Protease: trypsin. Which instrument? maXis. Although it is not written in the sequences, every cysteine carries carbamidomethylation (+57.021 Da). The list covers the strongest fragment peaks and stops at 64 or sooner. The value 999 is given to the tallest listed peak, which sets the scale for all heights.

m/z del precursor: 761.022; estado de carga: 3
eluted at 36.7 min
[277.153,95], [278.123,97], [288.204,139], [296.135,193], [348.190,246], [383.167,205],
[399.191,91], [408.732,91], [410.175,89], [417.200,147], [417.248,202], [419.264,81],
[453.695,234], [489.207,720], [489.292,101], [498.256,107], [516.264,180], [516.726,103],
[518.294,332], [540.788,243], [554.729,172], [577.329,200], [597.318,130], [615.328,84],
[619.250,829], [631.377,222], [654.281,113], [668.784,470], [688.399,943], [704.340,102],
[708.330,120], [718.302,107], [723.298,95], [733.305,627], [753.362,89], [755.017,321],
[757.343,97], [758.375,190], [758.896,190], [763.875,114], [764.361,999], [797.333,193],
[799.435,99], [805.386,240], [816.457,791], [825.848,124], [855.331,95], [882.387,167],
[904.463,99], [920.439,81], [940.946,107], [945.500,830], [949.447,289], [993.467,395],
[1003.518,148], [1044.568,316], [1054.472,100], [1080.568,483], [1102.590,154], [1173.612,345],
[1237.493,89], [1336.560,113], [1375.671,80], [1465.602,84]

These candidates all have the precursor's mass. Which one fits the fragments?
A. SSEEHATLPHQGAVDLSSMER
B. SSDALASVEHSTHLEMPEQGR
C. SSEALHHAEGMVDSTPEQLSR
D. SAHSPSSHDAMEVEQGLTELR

D, i.e. SAHSPSSHDAMEVEQGLTELR.

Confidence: very strong
Fragment ions:
ion	m/z
y6	688.399
y8	945.500
b12++	619.250
y7	816.457
b10++	489.207
b14++	733.305
b13++	668.784
y18++	993.467
y10	1173.612
y4	518.294
precursor-H2O+++	755.017
y9	1044.568
y14-H2O++	805.386
y5	631.377
b4	383.167
y3	417.248
b3	296.135
b15++	797.333
b11++	554.729
b17++	882.387
y2	288.204
b16++	825.848
y19+++	708.330
b13	1336.560
b7	654.281
y17-H2O++	940.946
y7-NH3	799.435
b3-H2O	278.123
y7++	408.732
b12	1237.493
b14	1465.602